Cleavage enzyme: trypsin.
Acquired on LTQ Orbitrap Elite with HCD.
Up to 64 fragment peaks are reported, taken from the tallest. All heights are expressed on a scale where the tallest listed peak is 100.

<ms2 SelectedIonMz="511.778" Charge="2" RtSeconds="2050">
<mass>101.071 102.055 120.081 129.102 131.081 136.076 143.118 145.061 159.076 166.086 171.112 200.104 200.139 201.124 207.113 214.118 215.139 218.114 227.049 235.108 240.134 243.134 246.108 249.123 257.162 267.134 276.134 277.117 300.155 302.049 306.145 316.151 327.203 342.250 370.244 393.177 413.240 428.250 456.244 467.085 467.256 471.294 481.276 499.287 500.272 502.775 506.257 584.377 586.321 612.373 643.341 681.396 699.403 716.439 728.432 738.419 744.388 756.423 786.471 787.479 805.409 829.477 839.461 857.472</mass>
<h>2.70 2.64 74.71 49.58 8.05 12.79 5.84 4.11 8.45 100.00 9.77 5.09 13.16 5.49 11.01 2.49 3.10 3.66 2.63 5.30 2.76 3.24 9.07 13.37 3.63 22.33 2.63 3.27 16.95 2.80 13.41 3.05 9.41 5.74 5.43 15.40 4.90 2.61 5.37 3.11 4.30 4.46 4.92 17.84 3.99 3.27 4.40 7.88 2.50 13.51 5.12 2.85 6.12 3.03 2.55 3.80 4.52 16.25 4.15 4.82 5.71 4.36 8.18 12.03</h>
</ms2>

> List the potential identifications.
{"AKGLEISGTF": "99%"}

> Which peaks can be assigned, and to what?
102.055 Imm-E
120.081 Imm-F
131.081 internal GT-CO
143.118 internal GL-CO
145.061 internal SG
159.076 internal GT
166.086 y1
171.112 internal GL
200.139 b2
201.124 internal IS
215.139 internal LE-CO
240.134 b3-NH3
243.134 internal LE
246.108 internal SGT
249.123 y2-H2O
257.162 b3
267.134 y2
300.155 internal GLE
306.145 y3-H2O
342.250 a4
370.244 b4
393.177 y4-H2O
413.240 internal GLEI
428.250 internal KGLE
467.256 y9-H2O++
471.294 a5
481.276 b5-H2O
499.287 b5
502.775 parent-H2O++
506.257 y5-H2O
584.377 a6
612.373 b6
681.396 b7-H2O
699.403 b7
728.432 a8
738.419 b8-H2O
756.423 b8
805.409 y8-H2O
829.477 a9
839.461 b9-H2O
857.472 b9

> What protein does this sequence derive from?
AP-1 complex subunit beta-1 (AP1B1, Q10567), residues 729 to 738; number of other genes with the same peptide: 1.

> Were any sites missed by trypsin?
The sequence shows 1: after K2.

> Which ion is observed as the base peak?
m/z 166.086 is identified as y1, representing the last residue (F), charge 1+.

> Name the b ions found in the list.
b2, b3, b4, b5, b6, b7, b8 and b9.